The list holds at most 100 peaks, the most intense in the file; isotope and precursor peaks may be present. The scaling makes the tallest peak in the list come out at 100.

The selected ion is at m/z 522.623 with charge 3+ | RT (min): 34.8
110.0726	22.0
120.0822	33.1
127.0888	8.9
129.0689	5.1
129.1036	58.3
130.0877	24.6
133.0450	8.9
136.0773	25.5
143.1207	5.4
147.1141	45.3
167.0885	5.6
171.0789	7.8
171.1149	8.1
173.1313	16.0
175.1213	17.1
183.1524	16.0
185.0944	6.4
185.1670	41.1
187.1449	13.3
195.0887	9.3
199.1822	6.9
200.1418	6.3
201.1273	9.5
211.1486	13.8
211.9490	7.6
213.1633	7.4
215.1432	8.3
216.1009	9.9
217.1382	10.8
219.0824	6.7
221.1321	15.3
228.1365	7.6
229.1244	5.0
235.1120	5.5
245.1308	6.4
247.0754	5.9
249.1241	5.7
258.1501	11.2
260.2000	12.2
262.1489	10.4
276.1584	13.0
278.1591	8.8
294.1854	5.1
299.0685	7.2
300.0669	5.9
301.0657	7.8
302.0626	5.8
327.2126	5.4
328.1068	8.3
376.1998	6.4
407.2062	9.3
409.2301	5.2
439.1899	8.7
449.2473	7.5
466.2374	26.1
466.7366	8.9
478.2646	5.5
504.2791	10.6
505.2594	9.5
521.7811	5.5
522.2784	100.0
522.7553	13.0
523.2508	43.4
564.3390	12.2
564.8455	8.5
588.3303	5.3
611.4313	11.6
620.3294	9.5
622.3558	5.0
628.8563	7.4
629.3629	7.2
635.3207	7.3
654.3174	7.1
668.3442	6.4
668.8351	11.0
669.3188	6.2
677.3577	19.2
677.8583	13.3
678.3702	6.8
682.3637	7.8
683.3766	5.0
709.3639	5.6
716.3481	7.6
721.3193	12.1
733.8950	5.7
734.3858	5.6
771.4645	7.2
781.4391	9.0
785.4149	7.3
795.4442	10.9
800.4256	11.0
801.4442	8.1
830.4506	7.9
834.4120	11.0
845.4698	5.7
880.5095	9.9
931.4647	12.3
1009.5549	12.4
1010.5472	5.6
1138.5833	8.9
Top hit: VINTEEVFRPYAK - 0.99
Bonds covered: 9 of 12
Protein match: DNA-dependent protein kinase catalytic subunit (PRKDC, P78527)
Measured neutral mass: 1564.847 Da
Peaks accounted for:
ion	m/z
y1 +K	147.1141
y4 +PYA	478.2646
y6 +FR	781.4391
y7 +V	880.5095
y8 +E	1009.5549
y9 +E	1138.5833
y10 2+ +T	620.3294
y11 2+ +N	677.3577
y12 2+ +I	733.8950
b2 +VI	213.1633
b7	785.4149
y1-H2O	129.1036
y1-NH3	130.0877
y2-H2O	200.1418
y2-NH3	201.1273
y11-H2O 2+	668.3442
y11-NH3 2+	668.8351
b6-NH3	669.3188
a2	185.1670
immonium F	120.0822
immonium Y	136.0773
y11 2+ isotope	677.8583

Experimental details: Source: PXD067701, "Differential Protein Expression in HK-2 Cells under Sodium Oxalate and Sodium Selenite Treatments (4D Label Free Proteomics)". This one is from Homo sapiens. The sample was digested using trypsin. Fragment spectra were generated by HCD and measured on Q Exactive.